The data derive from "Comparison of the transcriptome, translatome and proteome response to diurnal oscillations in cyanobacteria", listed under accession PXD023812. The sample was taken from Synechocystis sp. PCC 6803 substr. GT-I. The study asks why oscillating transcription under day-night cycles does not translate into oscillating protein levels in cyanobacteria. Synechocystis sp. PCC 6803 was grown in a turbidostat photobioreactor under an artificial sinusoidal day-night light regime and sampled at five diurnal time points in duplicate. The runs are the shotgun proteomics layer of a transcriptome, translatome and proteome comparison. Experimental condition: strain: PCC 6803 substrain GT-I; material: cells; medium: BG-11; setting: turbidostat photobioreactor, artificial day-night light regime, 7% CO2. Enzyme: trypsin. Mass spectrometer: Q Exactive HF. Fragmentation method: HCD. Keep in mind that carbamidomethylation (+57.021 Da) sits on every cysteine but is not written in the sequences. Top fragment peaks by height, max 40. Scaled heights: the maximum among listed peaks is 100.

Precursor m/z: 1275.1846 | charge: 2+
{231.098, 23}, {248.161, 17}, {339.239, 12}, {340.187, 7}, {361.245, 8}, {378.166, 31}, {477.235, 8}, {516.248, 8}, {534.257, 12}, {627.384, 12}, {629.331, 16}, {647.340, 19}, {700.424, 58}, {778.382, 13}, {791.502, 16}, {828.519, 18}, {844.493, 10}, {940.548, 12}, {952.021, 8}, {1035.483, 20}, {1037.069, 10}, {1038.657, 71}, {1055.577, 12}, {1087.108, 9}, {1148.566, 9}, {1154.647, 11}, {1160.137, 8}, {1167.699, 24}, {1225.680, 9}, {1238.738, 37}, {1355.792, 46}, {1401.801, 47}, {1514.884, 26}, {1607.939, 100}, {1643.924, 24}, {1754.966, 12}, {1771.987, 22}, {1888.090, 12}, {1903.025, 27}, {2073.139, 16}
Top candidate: TEFVGLMQELYAEPIKPELITK, probability 0.99
Monoisotopic mass: 2548.3499 Da; Source protein: IMP dehydrogenase subunit (guaB, P73853); Residues: 100-121; Observed mass: 2548.355 Da; Order not fixed by the main ion series: T1-E2, P14-I15, P17-L19, T21-K22
What each peak is:
1038.66	y_9
700.42	y_6
1401.80	y_12
1238.74	y_11
378.17	b_3
1903.03	y_16
1514.88	y_13
1167.70	y_10
1643.92	y_14
231.10	b_2
1771.99	y_15
1035.48	b_9
647.34	b_6
828.52	y_7
248.16	y_2
2073.14	y_18
629.33	b_6-H2O
778.38	b_7
1754.97	y_15-NH3
339.24	PIK internal
534.26	b_5
1037.07	y_18++
1148.57	b_10
516.25	b_5-H2O
952.02	y_16++
1160.14	y_20++
361.25	y_3
477.24	b_4
340.19	EPI internal